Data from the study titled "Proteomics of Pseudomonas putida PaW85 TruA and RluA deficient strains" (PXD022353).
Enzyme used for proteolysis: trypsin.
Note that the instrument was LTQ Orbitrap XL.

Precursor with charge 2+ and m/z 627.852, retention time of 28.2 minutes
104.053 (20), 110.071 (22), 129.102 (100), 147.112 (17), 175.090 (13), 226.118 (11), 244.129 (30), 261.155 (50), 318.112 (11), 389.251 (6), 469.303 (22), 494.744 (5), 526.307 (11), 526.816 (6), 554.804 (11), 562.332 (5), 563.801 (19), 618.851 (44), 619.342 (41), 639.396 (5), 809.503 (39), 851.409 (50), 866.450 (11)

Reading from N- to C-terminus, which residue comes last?
It is lysine (K).

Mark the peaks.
{"immonium M": 104.053, "immonium H": 110.071, "y1-H2O": 129.102, "y1": 147.112, "a2": 175.090, "y2-NH3": 244.129, "y2": 261.155, "b3": 318.112, "y3": 389.251, "y8++": 469.303, "y4": 526.307, "y9++": 526.816, "b10++": 554.804, "y10++": 562.332, "parent-H2O++": 618.851, "parent-NH3++": 619.342, "y5": 639.396, "y7": 809.503, "b8": 866.450}

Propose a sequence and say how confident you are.
#1 MADKGIIHKNK (near certain, 99%)

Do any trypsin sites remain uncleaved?
2 left uncut: after K4 and K9.